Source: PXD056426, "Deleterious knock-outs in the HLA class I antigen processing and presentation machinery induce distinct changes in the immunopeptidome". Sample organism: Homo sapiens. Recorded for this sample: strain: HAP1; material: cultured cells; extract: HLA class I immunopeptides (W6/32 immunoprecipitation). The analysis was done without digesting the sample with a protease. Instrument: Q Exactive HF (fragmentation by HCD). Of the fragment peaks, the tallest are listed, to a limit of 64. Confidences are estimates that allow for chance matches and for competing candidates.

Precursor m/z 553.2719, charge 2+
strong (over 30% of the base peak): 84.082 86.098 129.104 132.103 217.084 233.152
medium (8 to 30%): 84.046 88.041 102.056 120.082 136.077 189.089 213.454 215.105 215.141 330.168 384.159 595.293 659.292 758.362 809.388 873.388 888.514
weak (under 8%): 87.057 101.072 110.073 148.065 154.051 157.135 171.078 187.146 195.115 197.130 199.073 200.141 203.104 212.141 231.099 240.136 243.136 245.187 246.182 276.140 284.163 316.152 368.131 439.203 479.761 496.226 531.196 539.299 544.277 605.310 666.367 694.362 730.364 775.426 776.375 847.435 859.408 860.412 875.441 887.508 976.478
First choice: KM(+15.99)YGYVDTL 0.99
Elemental formula: C50H76N10O16S
Mass error: +11.8 ppm
Explained intensity: 55%
Bond coverage: 7 of 8
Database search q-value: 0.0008
Protein match: General transcription factor 3C polypeptide 3 (GTF3C3, Q9Y5Q9)
Protein positions: 548-556
Species: Homo sapiens
Residues whose order the peaks leave open: K1-M2
Peak labels:
m/z 132.10: y1 +L
m/z 233.15: y2 +T
m/z 276.14: b2 +KM(+15.99)
m/z 439.20: b3 +Y
m/z 496.23: b4 +G
m/z 659.29: b5 +Y
m/z 758.36: b6 +V
m/z 873.39: b7 +D
m/z 215.14: y2-H2O
m/z 330.17: y3-H2O
m/z 212.14: b2-CH4SO
m/z 595.29: b5-CH4SO
m/z 694.36: b6-CH4SO
m/z 809.39: b7-CH4SO
m/z 730.36: a6
m/z 316.15: internal VDT
m/z 368.13: internal M(+15.99)YG
m/z 384.16: internal YGY
m/z 531.20: internal M(+15.99)YGY
m/z 84.08: immonium K-NH3
m/z 86.10: immonium L/I
m/z 88.04: immonium D
m/z 136.08: immonium Y